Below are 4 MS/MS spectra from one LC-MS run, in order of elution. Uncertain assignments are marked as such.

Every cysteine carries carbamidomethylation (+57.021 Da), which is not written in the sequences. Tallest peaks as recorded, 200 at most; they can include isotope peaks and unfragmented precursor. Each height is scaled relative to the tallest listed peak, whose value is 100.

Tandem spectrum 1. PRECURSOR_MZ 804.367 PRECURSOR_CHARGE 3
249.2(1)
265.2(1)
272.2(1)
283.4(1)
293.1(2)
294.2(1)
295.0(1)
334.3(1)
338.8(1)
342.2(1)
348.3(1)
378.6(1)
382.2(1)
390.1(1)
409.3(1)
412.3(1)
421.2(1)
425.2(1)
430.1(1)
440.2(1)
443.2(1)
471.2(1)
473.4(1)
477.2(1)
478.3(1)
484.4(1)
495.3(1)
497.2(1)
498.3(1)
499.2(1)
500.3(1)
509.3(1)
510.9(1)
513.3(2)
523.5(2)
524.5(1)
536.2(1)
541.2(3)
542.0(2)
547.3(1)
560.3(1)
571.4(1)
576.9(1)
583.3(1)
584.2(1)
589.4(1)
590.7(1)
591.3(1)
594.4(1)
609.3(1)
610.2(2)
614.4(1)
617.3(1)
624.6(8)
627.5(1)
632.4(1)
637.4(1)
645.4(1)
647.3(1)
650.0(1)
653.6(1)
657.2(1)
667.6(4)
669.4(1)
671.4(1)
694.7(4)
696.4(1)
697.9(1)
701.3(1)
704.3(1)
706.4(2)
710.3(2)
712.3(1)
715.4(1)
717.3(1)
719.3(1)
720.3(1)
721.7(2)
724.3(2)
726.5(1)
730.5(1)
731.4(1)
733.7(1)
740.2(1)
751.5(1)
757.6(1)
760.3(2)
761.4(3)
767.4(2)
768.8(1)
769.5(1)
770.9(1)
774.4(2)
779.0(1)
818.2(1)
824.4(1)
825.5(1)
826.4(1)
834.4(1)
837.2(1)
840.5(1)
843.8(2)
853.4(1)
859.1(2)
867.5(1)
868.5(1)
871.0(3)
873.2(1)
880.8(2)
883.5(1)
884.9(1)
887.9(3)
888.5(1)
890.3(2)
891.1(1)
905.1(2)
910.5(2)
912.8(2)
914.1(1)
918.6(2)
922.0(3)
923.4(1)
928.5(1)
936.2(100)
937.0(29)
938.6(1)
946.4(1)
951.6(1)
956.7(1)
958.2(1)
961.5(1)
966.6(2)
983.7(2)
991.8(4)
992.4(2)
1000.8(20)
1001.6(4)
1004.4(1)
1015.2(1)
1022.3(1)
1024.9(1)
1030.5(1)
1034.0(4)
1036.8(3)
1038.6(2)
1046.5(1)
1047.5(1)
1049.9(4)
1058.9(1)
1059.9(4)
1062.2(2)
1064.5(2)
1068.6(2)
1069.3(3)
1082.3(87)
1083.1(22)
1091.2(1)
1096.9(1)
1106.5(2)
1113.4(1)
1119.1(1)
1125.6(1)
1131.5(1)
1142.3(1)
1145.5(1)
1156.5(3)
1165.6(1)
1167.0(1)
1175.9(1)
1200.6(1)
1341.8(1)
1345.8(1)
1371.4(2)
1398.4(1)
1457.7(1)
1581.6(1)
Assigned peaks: y14++ = 859.1 | y16++ +PG = 936.2 | y16+++ = 624.6 | y17++ +E = 1000.8 | y18++ +Y = 1082.3 | b4 = 541.2 | y9-NH3 = 1064.5
Peptide candidates:
* TFYEPGEEITYSCKPGYVS[+27.9949]R (25%)
* TFYEPGEEITYS[+27.9949]CKPGYVSR (5%)
These differ only in where the modification sits.
Precursor neutral mass: 2410.079 Da

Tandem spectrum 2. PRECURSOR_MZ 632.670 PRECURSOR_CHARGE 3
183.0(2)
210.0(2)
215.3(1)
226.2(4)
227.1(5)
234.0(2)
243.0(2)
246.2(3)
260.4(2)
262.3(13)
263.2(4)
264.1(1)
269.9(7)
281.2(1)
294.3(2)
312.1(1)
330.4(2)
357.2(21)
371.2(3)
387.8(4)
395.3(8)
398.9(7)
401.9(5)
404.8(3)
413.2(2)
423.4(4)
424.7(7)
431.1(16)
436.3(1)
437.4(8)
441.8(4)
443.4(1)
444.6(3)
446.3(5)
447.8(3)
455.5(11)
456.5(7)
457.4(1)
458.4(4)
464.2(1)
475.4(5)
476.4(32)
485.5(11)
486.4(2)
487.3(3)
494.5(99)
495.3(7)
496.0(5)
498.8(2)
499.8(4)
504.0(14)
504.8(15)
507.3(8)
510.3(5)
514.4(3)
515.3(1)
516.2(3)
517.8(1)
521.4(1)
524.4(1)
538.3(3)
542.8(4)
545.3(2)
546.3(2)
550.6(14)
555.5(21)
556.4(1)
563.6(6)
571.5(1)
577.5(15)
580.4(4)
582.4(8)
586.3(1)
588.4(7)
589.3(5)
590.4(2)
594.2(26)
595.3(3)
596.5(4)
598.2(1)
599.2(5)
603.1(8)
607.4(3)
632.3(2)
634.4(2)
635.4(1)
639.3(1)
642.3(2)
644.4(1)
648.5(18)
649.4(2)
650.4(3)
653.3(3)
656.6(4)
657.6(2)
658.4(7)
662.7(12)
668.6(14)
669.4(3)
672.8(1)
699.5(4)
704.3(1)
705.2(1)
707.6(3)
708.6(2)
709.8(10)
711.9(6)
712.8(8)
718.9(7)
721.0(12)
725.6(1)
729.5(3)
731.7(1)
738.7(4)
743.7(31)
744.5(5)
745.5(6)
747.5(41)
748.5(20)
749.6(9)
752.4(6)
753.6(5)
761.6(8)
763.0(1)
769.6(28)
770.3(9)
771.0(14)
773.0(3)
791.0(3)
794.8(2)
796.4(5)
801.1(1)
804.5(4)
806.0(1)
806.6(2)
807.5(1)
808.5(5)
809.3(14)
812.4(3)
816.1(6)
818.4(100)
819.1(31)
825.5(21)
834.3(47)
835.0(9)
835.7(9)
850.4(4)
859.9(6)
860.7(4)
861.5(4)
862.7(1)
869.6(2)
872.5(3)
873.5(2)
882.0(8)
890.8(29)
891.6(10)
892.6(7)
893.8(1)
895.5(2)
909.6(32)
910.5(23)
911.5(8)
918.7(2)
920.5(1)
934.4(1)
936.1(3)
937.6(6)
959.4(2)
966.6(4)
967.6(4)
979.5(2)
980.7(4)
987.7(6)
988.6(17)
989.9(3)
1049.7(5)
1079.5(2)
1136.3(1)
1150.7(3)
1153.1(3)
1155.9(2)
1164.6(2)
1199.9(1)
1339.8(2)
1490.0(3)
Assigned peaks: y2 +LK = 260.4 | y3 +P = 357.2 | y5 +VV = 555.5 | y6 +T = 656.6 | y7 +S = 743.7 | y8 +F = 890.8 | y9 +P = 987.7 | y9++ = 494.5 | y14++ = 769.6 | y15++ +P = 818.4 | b2 +TC = 262.3 | b4 +PK = 487.3 | b6 +PD = 699.5 | b7 +D[-18.0106] = 796.4 | b8 +L = 909.6 | b8++ = 455.5 | b9++ +P = 504.0 | b10++ +F = 577.5 | b13++ +STV = 721.0 | b15++ +VP = 819.1 | y9-H2O++ = 485.5 | y15-H2O++ = 809.3 | b9-H2O = 988.6 | b12-H2O++ = 662.7 | y5 M+1 = 556.4 | y6 M+1 = 657.6 | y8 M+1 = 891.6 | b8 M+1 = 910.5
Peptide candidates:
* TCPKPDD[-18.0106]LPFSTVVPLK (75%)
* TCPKPD[-18.0106]DLPFSTVVPLK (15%)
These differ only in where the modification sits.
Species: Homo sapiens
Precursor neutral mass: 1894.988 Da

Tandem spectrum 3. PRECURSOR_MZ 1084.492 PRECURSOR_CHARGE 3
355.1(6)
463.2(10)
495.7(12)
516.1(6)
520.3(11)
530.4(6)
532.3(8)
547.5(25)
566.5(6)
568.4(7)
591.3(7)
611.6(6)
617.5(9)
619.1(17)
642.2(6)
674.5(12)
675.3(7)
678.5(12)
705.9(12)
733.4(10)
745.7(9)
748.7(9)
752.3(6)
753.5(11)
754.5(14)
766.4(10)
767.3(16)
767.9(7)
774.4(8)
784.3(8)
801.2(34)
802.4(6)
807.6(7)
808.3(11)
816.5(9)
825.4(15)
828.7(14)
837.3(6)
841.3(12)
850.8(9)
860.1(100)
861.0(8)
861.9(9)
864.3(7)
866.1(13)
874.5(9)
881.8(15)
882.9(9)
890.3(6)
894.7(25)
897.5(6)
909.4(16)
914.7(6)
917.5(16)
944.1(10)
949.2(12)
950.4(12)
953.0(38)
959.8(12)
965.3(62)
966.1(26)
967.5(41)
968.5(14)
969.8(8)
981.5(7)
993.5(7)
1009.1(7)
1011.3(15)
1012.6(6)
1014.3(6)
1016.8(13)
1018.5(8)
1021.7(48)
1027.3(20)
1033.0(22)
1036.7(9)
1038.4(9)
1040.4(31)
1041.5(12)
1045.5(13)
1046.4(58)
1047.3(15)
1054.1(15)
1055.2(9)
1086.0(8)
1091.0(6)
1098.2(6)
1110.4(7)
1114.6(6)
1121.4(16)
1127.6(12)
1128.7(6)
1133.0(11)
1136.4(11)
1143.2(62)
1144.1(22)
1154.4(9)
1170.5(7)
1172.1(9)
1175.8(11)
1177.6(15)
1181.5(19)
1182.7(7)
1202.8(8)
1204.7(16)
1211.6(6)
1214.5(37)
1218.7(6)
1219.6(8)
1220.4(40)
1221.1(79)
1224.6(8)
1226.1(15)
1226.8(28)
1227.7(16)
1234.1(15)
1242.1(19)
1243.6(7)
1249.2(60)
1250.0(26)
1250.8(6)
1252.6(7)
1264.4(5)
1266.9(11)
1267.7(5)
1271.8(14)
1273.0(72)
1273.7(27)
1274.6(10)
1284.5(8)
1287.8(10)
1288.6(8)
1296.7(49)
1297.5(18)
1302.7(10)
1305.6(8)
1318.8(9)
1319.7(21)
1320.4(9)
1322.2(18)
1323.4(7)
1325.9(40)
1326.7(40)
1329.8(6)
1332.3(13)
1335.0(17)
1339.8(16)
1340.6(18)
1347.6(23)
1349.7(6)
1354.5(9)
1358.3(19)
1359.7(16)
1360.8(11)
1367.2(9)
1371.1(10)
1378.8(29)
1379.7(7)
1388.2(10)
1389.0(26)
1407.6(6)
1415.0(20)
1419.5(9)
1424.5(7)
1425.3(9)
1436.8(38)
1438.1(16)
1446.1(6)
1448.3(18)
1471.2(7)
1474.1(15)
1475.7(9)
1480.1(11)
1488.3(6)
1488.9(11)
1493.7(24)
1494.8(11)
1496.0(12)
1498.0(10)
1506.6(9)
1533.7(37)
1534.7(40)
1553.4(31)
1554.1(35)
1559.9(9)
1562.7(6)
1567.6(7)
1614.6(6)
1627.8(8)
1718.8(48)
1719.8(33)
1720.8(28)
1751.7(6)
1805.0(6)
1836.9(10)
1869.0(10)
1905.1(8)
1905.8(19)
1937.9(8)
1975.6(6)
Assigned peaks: y5 = 678.5 | y6 +F = 825.4 | y8 +AA = 967.5 | y10 +VD = 1181.5 | y11 +A = 1252.6 | y13 +PS = 1436.8 | y14 +G = 1493.7 | y16 +PQ = 1718.8 | y16++ = 860.1 | y17++ +W = 953.0 | y21++ = 1177.6 | y22++ +P = 1226.1 | y24++ +SW[+31.9898] = 1378.8 | y25+++ +H = 965.3 | y27+++ +GW = 1046.4 | b6 = 801.2 | b10 = 1219.6 | b11 +Q = 1347.6 | b11++ = 674.5 | b12 +W = 1533.7 | b12++ = 767.3 | b20++ = 1143.2 | b22++ +AA = 1214.5 | b23++ +F = 1287.8 | b26++ +SWE = 1488.9 | b27++ +E = 1553.4 | y6-NH3 = 808.3 | y8-NH3 = 950.4 | b8-H2O = 993.5 | y8 M+1 = 968.5 | y14 M+1 = 1494.8 | b12 M+1 = 1534.7 | y16 M+1 = 1719.8
Peptide candidates:
* DGWHSW[+31.9898]PIAHQWPQGPSAVDAAFSWEEK (85%)
Chemical formula: C150H199N39O44
Theoretical neutral mass: 3250.4533 Da
Species: Homo sapiens
Precursor neutral mass: 3250.454 Da

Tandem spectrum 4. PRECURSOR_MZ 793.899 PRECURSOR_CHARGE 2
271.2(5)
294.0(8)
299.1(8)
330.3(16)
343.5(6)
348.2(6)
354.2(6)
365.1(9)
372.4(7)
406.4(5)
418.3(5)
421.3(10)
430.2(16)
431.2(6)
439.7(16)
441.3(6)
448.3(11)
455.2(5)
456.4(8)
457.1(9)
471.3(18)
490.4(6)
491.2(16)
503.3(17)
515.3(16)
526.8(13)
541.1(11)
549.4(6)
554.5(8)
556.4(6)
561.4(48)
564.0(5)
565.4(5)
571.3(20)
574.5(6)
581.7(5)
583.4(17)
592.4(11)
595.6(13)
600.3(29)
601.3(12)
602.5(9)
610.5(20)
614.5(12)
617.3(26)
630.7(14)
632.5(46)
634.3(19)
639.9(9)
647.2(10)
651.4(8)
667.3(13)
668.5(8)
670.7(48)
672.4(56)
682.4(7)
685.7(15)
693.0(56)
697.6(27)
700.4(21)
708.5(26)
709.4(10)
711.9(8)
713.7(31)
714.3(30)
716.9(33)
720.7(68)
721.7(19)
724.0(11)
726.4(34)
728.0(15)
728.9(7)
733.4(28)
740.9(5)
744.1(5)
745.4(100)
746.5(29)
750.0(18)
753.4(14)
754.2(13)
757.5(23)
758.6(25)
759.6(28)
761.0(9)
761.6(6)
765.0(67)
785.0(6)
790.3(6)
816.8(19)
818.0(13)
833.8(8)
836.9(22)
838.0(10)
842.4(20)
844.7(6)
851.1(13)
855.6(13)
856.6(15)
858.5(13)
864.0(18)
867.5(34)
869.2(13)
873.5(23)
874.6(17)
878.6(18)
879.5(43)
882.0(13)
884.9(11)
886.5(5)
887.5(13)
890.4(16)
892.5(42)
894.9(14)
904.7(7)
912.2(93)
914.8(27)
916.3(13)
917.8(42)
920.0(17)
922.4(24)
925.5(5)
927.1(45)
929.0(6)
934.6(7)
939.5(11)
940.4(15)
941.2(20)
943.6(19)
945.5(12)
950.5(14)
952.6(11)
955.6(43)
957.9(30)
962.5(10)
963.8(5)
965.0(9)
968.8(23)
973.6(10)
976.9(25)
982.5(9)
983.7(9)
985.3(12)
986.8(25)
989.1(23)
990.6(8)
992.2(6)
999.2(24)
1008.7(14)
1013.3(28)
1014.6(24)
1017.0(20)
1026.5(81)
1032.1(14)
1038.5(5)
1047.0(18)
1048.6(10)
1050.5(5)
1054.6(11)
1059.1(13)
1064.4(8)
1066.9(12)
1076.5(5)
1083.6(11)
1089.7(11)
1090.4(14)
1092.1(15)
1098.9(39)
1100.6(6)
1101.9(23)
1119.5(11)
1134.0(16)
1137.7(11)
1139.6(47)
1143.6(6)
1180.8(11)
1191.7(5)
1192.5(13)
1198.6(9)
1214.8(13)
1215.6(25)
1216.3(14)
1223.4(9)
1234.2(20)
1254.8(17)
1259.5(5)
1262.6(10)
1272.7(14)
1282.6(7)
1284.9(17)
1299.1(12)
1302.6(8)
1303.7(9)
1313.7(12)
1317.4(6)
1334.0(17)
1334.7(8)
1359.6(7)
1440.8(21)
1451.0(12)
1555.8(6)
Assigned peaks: y4 = 448.3 | y5 +L = 561.4 | y6 +A = 632.5 | y7 +I = 745.4 | y8 +Q = 873.5 | y11 +NDI = 1215.6 | b3 +[+27.9949]-ITE = 372.4 | b6 +NDI = 714.3 | b7 +Q = 842.4 | b8 +I = 955.6 | b9 +A = 1026.5 | b10 +L = 1139.6 | b13 +DDA = 1440.8 | b3-H2O = 354.2 | parent-H2O++ = 785.0 | y7 M+1 = 746.5
Peptide candidates:
* [+27.9949]-ITENDIQIALDDAK (85%)
Chemical formula: C67H111N17O27
Theoretical neutral mass: 1585.7835 Da
Species: Homo sapiens
Precursor neutral mass: 1585.783 Da

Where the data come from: Sample organism: Homo sapiens. Plasma proteomics of human participants challenged with wild-type toxigenic or toxin-negative Salmonella Typhi, compared with uninfected baseline samples. The study asks which host proteins are released in response to typhoid toxin during bacteraemia. Conditions of this sample: material: blood plasma, immunodepleted of 14 abundant proteins. The sample was digested using trypsin. The instrument was LTQ Orbitrap Elite, and the fragmentation method was CID. Fragment masses are of low resolution, good to about 0.5 m/z.